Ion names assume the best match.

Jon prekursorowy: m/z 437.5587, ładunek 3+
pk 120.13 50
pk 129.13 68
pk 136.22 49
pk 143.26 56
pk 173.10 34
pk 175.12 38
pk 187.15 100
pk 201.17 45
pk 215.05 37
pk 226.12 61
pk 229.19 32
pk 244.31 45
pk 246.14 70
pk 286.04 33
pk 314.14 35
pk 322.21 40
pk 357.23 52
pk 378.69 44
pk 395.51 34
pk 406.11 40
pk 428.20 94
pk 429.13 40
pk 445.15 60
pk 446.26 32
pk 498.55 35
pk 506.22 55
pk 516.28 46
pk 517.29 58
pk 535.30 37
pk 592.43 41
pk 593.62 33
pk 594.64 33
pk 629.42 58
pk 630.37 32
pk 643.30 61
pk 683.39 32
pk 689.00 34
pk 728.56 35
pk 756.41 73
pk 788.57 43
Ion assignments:
y1	175.12
y4	506.22
y5	643.30
y6	756.41
y6 2+	378.69
y7 2+	428.20
y9 2+	535.30
b2	129.13
b4	357.23
Candidate sequences:
  AGIDVVLHC(+57.02)NGR: 99%
Modified residues: carbamidomethylation on C9
Error: -1.4 ppm
Cleavages seen: 8 of 11
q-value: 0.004
Observed mass: 1309.654 Da
Order not shown by the fragments: A1-G2, C9-G11

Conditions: The sample material stems from Methylorubrum extorquens PA1. Recorded for this sample: strain: PA1; material: bacterial cells. The sample was digested using trypsin. For these measurements the instrument was Orbitrap Fusion and fragmentation was done by HCD. Expect fragment mass errors of up to 0.5 m/z.